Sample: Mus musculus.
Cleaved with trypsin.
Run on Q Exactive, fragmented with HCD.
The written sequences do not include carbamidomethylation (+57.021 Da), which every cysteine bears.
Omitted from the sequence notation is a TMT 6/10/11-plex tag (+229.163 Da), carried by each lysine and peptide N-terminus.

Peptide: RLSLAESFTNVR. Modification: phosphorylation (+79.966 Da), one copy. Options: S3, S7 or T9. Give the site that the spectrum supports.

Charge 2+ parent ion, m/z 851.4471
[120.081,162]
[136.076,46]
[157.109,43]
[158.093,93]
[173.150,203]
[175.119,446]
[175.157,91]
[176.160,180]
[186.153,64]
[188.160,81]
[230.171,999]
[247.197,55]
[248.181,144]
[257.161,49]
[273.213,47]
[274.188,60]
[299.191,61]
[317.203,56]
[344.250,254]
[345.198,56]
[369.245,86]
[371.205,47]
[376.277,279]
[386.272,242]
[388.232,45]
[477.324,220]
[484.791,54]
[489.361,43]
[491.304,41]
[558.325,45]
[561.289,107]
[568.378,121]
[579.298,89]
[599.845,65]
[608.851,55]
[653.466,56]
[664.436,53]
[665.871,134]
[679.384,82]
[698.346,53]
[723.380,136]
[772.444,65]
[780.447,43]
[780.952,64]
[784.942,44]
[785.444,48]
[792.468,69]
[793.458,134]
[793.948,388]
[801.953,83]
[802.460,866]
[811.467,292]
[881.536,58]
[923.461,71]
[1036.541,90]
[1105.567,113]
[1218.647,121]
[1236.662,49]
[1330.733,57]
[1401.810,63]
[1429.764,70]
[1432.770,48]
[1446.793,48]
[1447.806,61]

Fits S3, not S7: y6+ at 723.380, y8+ at 923.461 and y9+ at 1036.541. What is seen for y6+ at 723.380, y8+ at 923.461 and y9+ at 1036.541 fits S3 and does not fit T9. Modification site S3, peptide RLS(ph)LAESFTNVR.

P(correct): 0.99
Fragment annotation: 230.171 [intact tag] | 802.460 [precursor-H3PO4++] | 175.119 [y1+] | 386.272 [b1+] | 120.081 [imm(F)] | 723.380 [y6+] | 665.871 [b10-H3PO4++] | 568.378 [b3-H3PO4+] | 1218.647 [y11-H3PO4+] | 1105.567 [y10-H3PO4+] | 158.093 [y1-NH3+] | 1036.541 [y9+] | 923.461 [y8+] | 274.188 [y2+] | 881.536 [b6-H3PO4+] | 1330.733 [b10-H3PO4+] | 608.851 [b9-H3PO4++] | 484.791 [b7-H3PO4++] | 257.161 [y2-NH3+] | 371.205 [y3-NH3+] | 388.232 [y3+] | 558.325 [b8-H3PO4++] | 157.109 [y1-H2O+]